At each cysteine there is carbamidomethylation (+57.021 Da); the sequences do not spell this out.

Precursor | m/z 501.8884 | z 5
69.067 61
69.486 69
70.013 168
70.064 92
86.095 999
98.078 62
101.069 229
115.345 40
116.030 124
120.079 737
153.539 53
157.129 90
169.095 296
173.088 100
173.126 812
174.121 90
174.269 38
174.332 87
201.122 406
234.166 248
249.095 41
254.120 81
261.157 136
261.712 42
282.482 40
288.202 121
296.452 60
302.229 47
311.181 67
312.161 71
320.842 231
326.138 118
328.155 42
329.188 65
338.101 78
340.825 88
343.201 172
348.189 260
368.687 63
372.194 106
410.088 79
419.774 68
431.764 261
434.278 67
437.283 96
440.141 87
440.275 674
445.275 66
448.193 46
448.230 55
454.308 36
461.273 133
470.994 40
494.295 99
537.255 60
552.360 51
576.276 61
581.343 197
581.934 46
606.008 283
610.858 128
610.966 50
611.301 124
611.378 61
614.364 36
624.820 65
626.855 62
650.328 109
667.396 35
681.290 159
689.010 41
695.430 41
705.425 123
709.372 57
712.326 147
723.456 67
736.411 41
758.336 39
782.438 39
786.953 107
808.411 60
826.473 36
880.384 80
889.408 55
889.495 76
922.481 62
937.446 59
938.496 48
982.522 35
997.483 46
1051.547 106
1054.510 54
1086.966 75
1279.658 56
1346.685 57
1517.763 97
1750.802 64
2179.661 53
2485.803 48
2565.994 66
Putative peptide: TVFIIGATNRPDIIDPALLRPGR (prob. 0.90)
Modified residues: none | Molecular formula: C113H189N33O31 | Matched intensity: 46% | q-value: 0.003 | Measured neutral mass: 2504.406 Da | Order not shown by the fragments: T1-V2, I5-D12, I13-D15, P16-R20, P21-R23
What each peak is: 70.064 is immonium P; 86.095 is immonium L/I; 120.079 is immonium F; 169.095 is int(PA); 173.088 is int(AT); 173.126 is a2; 201.122 is b2; 261.157 is int(FI); 311.181 is y3-18; 312.161 is y3-17; 329.188 is y3; 348.189 is b3; 372.194 is int(TNR); 431.764 is y8-17^2+; 440.275 is y8^2+; 454.308 is int(ALLR); 461.273 is b4; 581.343 is y5-17; 610.858 is y11^2+

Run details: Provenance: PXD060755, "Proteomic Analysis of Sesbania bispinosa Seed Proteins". Sample conditions: organism: Sesbania bispinosa; material: seed; extract: Tris-HCl buffer extract, ammonium sulfate precipitated, SDS-PAGE in-gel tryptic digest. Peptides were produced with trypsin as the protease. Acquisition instrument: 6540 Q-TOF LC/MS.